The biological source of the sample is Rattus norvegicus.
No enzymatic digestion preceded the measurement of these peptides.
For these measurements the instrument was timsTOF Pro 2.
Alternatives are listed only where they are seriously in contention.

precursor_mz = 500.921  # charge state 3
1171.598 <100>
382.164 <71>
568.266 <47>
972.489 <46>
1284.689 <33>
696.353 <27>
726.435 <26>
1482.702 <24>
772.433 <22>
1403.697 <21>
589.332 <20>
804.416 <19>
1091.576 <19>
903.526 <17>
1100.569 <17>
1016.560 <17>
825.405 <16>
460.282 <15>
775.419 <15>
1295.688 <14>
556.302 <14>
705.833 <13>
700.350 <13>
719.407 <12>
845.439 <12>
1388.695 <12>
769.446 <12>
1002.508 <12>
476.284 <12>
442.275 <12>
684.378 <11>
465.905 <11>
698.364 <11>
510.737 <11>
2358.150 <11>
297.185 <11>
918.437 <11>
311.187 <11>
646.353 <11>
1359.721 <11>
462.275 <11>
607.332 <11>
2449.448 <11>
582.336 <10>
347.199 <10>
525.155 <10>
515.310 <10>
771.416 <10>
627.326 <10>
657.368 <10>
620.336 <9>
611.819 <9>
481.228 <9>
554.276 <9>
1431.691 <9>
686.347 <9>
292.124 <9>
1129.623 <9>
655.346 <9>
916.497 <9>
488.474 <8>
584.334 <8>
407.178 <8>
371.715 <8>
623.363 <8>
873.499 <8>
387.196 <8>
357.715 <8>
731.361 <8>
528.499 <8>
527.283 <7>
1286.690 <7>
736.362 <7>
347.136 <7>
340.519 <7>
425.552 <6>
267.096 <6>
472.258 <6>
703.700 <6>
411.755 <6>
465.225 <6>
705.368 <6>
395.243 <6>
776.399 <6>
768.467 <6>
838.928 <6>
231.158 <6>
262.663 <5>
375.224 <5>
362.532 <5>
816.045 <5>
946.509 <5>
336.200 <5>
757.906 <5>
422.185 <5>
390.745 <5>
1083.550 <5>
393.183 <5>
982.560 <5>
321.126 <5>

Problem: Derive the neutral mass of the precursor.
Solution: 1499.741 Da, from (m/z − 1.00728) × 3.

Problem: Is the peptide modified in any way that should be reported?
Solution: Modifications to report: none.

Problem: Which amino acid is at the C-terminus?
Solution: It is histidine (H).

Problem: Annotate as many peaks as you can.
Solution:
1171.598: y10
382.164: y3
568.266: y5
972.489: y8
1284.689: y11
696.353: y6
1100.569: y9
825.405: y7
460.282: internal IAKF
1002.508: b9-H2O
698.364: y12-H2O^2
347.199: internal AKF
481.228: y4
916.497: b8-NH3
267.096: y2-H2O
1083.550: y9-NH3

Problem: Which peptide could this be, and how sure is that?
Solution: {"SEIAKFEKSVPEH": 0.99}